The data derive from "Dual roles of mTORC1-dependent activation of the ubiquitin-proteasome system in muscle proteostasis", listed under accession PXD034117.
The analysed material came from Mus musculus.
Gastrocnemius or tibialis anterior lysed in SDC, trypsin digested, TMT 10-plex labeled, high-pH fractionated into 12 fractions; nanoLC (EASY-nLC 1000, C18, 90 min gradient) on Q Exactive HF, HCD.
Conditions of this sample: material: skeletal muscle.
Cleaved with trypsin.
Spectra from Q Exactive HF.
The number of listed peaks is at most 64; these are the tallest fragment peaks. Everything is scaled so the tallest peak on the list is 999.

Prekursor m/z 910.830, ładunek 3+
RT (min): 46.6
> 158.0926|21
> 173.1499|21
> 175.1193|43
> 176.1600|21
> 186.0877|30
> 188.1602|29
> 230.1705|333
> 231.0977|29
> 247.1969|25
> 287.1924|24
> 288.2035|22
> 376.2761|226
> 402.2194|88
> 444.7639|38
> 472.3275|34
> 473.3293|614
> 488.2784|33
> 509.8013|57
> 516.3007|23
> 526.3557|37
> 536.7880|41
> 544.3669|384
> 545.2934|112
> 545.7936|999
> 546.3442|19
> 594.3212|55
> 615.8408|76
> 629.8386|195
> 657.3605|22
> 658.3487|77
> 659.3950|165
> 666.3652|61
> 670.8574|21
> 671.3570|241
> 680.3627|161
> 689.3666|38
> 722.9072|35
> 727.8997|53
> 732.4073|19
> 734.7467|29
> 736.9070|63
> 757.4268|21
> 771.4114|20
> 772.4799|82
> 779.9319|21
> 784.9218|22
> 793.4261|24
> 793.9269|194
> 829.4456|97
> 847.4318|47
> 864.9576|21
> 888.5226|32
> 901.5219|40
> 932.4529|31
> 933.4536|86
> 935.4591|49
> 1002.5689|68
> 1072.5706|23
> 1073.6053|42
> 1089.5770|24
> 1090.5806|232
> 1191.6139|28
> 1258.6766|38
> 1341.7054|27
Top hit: (+229.16)-GDK(+229.16)ESDPATINAATEIDAPK(+229.16)
Confidence: 0.99
Modified residues: a TMT 6/10/11-plex tag on the N-terminus, a TMT 6/10/11-plex tag on K3 and a TMT 6/10/11-plex tag on K20; Calculated monoisotopic mass: 2729.4692 Da; Intensity explained: 81%; Bond coverage: 18 of 19; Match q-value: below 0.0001; From protein: Tenascin (Tnc, Q80YX1); Species: Mus musculus
Fragment annotation:
* 376.2761 = y(1)
* 473.3293 = y(2)
* 544.3669 = y(3)
* 659.3950 = y(4)
* 772.4799 = y(5)
* 901.5219 = y(6)
* 1002.5689 = y(7)
* 1073.6053 = y(8)
* 287.1924 = b(1)
* 402.2194 = b(2)
* 888.5226 = b(4)
* 444.7639 = b(4)(2+)
* 488.2784 = b(5)(2+)
* 1090.5806 = b(6)
* 545.7936 = b(6)(2+)
* 594.3212 = b(7)(2+)
* 1258.6766 = b(8)
* 629.8386 = b(8)(2+)
* 680.3627 = b(9)(2+)
* 736.9070 = b(10)(2+)
* 793.9269 = b(11)(2+)
* 829.4456 = b(12)(2+)
* 864.9576 = b(13)(2+)
* 526.3557 = y(3)-H2O
* 1072.5706 = b(6)-H2O
* 536.7880 = b(6)-H2O(2+)
* 1341.7054 = b(9)-H2O
* 671.3570 = b(9)-H2O(2+)
* 727.8997 = b(10)-H2O(2+)
* 784.9218 = b(11)-H2O(2+)
* 158.0926 = internal-NA-CO
* 186.0877 = internal-NA
* 231.0977 = internal-TE
* 689.3666 = internal-DK(+229.16)ES
* 230.1705 = intact tag